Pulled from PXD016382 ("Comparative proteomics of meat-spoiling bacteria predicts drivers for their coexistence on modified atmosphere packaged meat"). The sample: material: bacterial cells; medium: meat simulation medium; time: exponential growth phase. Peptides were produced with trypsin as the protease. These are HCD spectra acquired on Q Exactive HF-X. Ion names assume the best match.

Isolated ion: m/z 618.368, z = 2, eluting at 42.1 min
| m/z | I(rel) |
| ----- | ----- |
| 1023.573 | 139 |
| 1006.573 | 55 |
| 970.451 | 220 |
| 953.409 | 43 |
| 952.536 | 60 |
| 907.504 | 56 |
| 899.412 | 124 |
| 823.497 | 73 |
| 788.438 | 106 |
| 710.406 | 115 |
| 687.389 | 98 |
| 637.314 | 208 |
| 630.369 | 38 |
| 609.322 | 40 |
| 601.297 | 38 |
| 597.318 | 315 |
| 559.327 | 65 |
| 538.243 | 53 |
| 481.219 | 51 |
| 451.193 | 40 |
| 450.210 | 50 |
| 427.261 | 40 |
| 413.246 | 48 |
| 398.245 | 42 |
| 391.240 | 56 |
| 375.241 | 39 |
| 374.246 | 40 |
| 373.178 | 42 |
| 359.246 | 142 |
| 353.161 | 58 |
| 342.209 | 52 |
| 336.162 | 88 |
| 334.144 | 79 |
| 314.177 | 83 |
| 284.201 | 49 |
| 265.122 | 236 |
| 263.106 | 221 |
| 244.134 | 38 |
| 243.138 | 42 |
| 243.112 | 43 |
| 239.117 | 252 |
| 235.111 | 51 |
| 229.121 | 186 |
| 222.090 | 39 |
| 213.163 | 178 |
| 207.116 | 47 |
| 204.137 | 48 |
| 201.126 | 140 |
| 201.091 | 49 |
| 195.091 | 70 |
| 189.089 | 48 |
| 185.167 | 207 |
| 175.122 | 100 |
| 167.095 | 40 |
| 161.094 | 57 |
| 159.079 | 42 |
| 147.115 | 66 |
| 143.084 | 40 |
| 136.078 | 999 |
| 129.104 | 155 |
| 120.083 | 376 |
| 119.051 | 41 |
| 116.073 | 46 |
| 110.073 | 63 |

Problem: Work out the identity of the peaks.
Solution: 110.073 immonium H | 175.122 y1 | 185.167 a2 | 213.163 b2 | 284.201 b3 | 413.246 b4 | 597.318 y5 | 710.406 y6 | 823.497 y7 | 952.536 y8 | 1023.573 y9

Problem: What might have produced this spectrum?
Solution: VLAELLPTHSR [0.99]

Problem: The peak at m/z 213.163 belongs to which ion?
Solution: m/z 213.163, ion b2, the first 2 residues (VL), charge 1+.